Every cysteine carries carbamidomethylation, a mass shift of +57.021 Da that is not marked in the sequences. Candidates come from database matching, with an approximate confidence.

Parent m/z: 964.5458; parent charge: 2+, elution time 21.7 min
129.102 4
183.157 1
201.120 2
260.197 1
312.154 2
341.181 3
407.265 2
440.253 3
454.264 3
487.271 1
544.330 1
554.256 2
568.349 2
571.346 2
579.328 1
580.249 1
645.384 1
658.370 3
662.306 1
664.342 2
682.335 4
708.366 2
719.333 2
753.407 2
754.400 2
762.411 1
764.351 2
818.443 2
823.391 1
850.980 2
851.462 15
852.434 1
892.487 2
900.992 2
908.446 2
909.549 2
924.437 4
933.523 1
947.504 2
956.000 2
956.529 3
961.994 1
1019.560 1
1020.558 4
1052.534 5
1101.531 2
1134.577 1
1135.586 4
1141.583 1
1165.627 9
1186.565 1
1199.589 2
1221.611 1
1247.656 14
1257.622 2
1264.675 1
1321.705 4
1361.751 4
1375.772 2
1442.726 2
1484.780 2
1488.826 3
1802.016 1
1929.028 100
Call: KVPDKLLDSSTVTHLFK (90%)
PTMs: none
Error: -0.4 ppm
Share of listed intensity explained: 14%
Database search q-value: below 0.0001
Organism: Homo sapiens
Observed mass: 1927.077 Da
Peak labels: 129.102 is y1-H2O | 407.265 is y3 | 440.253 is b4 | 544.330 is y4 | 568.349 is b5 | 645.384 is y5 | 850.980 is y15^2 | 909.549 is b8 | 1019.560 is y9 | 1134.577 is y10 | 1247.656 is y11 | 1488.826 is y13
Apparently also in the isolation window: LSEDYGVLKTDEGIAYR, 2+, precursor 964.99. Ions: 579.328 is y5 | 764.351 is b7 | 1165.627 is y10 | 1221.611 is b11 | 1484.780 is y13

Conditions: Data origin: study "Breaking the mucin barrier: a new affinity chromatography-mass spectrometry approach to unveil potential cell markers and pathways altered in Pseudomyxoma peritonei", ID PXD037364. Organisms in this study: Homo sapiens and Trypanosoma cruzi cruzi. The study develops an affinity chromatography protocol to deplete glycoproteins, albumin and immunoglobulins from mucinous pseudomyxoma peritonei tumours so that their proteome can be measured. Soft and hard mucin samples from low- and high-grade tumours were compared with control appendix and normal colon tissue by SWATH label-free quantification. Proteins were subjected to digestion with trypsin. Data were collected on TripleTOF 6600.